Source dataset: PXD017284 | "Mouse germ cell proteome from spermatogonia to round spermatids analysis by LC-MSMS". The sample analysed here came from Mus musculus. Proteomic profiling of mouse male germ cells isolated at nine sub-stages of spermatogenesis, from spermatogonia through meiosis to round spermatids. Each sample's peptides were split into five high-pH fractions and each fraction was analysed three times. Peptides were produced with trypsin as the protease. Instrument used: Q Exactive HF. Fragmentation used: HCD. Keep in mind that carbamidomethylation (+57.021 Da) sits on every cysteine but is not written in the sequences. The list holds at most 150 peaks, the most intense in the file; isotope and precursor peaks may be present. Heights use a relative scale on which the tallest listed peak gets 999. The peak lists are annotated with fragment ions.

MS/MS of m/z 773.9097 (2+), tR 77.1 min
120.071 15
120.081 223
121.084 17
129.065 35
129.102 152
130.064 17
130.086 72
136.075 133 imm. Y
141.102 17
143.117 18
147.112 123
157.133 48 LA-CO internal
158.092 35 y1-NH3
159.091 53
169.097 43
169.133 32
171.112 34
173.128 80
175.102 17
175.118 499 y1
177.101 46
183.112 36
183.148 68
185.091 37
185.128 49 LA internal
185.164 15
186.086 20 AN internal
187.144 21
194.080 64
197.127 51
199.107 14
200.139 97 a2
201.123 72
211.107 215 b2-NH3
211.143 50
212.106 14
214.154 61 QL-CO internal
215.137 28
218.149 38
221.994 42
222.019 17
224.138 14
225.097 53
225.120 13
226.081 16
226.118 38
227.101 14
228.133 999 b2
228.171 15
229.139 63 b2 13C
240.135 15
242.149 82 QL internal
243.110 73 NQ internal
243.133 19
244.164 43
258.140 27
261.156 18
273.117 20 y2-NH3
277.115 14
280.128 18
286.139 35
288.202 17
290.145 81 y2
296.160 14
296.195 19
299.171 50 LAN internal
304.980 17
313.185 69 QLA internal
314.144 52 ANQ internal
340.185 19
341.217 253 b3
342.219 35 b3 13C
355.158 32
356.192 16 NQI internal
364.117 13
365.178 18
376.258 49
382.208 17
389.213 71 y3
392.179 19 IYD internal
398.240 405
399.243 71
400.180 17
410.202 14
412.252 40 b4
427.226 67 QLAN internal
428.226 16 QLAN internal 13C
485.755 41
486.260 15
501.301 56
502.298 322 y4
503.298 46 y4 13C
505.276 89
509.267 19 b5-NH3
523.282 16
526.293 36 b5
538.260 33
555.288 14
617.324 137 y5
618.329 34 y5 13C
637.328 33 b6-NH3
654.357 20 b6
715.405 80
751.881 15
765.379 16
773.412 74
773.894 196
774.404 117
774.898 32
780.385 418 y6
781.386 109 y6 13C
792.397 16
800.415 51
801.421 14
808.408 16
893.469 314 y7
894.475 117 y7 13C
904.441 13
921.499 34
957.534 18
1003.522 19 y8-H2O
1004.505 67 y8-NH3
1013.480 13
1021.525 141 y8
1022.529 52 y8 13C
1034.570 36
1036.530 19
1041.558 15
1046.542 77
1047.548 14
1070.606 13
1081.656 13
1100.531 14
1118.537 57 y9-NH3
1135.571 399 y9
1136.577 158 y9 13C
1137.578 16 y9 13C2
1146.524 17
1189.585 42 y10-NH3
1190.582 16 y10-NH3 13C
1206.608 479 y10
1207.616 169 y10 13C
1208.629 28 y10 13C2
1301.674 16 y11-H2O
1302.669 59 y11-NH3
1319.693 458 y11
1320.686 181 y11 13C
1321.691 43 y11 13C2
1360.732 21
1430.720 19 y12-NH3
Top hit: VQLANQIYDLVDR (0.99)
Elemental formula: C68H111N19O22; Error: -6.6 ppm; Cleavages seen: 11 of 12; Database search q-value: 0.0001; Source protein: Inhibitor of growth protein 3 (Ing3, Q8VEK6); Organism: Mus musculus; Measured neutral mass: 1545.805 Da; Residues whose order the peaks leave open: V1-Q2